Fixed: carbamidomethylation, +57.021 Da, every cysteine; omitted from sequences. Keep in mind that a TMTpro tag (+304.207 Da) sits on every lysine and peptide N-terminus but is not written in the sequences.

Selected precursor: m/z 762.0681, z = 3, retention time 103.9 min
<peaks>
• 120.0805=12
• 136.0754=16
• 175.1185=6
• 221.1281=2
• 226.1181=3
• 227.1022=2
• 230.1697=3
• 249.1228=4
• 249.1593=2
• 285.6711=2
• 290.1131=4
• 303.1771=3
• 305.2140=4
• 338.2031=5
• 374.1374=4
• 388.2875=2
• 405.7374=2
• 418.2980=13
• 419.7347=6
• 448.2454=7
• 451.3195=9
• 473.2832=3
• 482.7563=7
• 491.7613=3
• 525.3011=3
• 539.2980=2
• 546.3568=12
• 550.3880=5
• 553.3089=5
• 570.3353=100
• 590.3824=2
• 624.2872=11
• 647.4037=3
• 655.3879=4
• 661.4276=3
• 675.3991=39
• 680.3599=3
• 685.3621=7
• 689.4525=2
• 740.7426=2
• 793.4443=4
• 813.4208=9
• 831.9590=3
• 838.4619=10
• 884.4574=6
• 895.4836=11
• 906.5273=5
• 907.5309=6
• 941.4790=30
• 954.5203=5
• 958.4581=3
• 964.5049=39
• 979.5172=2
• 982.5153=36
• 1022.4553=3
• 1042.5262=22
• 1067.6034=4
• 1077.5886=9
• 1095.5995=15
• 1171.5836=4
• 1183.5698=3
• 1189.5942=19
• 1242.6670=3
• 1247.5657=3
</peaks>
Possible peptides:
1. LQEYGSIFTGAQDPGLQR [0.99]
Mods: only the fixed ones
Theoretical neutral mass: 2283.1820 Da
Error: +0.2 ppm
Explained intensity: 78%
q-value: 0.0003
Order not shown by the fragments: G15-L16
Matched peaks: 120.0805 is imm. F, 136.0754 is imm. Y, 175.1185 is y1, 221.1281 is internal FT-CO, 249.1228 is internal FT, 285.6711 is y5^2, 303.1771 is y2, 305.2140 is tag ion, 418.2980 is b1, 473.2832 is y4, 546.3568 is b2, 553.3089 is y5-NH3, 570.3353 is y5, 647.4037 is a3, 675.3991 is b3, 685.3621 is y6, 813.4208 is y7, 838.4619 is b4, 884.4574 is y8, 895.4836 is b5, 941.4790 is y9, 954.5203 is a6, 964.5049 is b6-H2O, 982.5153 is b6, 1042.5262 is y10, 1067.6034 is a7, 1077.5886 is b7-H2O, 1095.5995 is b7, 1171.5836 is y11-H2O, 1189.5942 is y11, 1242.6670 is b8

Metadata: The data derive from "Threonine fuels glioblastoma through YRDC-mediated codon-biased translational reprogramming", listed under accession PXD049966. Derived from Homo sapiens. The study asks how threonine and the tRNA t6A-modifying enzyme YRDC support elevated translation in glioblastoma stem cells. Proteomes of patient-derived glioblastoma stem cells grown in control or threonine-altered medium were compared using multiplexed TMTpro labelling. Sample conditions: strain: GSC456; material: glioblastoma stem cells; health: glioblastoma; fraction: 04. Digestion: trypsin. The peptide ions were fragmented by HCD; the mass spectrometer was Orbitrap Fusion Lumos.